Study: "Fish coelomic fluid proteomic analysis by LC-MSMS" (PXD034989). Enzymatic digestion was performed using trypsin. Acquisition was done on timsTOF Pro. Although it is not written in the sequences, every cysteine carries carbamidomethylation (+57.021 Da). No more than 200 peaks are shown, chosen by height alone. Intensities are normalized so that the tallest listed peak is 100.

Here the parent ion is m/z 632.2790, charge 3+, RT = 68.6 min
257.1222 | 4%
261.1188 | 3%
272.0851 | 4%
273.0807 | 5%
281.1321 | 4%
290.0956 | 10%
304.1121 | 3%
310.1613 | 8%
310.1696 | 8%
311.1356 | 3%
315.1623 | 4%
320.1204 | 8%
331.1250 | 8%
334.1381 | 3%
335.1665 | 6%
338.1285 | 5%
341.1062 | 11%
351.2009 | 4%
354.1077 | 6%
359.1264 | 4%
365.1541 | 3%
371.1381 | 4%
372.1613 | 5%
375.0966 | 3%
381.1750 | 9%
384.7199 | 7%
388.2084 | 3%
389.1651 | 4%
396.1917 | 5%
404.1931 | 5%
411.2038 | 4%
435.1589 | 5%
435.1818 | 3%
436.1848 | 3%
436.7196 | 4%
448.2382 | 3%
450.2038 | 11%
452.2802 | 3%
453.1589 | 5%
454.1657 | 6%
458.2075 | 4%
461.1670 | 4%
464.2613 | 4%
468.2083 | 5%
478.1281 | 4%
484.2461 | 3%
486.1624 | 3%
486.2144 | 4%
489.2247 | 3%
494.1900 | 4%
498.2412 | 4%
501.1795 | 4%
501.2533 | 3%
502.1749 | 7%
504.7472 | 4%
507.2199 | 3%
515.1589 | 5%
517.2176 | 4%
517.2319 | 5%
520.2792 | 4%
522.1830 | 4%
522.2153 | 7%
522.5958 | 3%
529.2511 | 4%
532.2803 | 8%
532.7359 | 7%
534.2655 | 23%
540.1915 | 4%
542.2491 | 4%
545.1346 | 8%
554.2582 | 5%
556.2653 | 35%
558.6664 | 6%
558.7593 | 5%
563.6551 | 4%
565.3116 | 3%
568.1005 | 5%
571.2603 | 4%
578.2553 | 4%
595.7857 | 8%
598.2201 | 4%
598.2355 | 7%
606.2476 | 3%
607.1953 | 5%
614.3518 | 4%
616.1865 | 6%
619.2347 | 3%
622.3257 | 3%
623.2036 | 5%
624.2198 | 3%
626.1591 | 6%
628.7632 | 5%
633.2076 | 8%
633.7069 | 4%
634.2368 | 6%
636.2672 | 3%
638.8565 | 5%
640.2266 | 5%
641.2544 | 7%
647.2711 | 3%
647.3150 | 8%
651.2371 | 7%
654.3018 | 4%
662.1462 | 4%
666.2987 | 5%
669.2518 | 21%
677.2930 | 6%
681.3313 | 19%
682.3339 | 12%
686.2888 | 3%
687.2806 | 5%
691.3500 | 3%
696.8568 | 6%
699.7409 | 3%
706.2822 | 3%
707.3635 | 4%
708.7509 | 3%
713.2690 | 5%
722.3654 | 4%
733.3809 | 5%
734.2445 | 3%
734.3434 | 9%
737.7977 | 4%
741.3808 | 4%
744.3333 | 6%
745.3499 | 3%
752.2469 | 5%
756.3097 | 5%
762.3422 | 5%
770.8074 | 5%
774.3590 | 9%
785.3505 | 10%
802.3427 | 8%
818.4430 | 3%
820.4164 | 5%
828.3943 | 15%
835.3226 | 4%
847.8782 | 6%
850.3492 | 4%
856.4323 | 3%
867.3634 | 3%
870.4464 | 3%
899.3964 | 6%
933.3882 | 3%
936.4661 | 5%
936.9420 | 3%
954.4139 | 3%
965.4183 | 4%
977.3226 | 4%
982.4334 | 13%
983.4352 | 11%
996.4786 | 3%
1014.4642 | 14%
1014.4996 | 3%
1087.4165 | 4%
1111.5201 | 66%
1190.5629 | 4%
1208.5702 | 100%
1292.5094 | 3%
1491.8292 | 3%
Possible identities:
1. SDSSYFPPGEFFSHYK - 0.99
Mods: none | Calculated mass: 1893.8210 Da | Backbone bonds with an ion: 9 of 15 | Observed mass: 1893.815 Da | Residues whose order the peaks leave open: S1-S3, S4-Y5, G9-E10, S13-H14, Y15-K16
Fragment ions: y2 at 310.1696; y4 at 534.2655; y5 at 681.3313; y6 at 828.3943; y8 at 1014.4642; y9 at 1111.5201; y9(2+) at 556.2653; y10 at 1208.5702; b3 at 290.0956; b5 at 540.1915; y4-NH3 at 517.2319; y10-H2O at 1190.5629; y10-H2O(2+) at 595.7857; b3-H2O at 272.0851; b5-H2O at 522.1830; b6-H2O at 669.2518; internal-YF at 311.1356; internal-GEF at 334.1381; internal-PPGE at 381.1750; internal-DSSY at 453.1589; internal-PGEFF at 578.2553; y5 isotope at 682.3339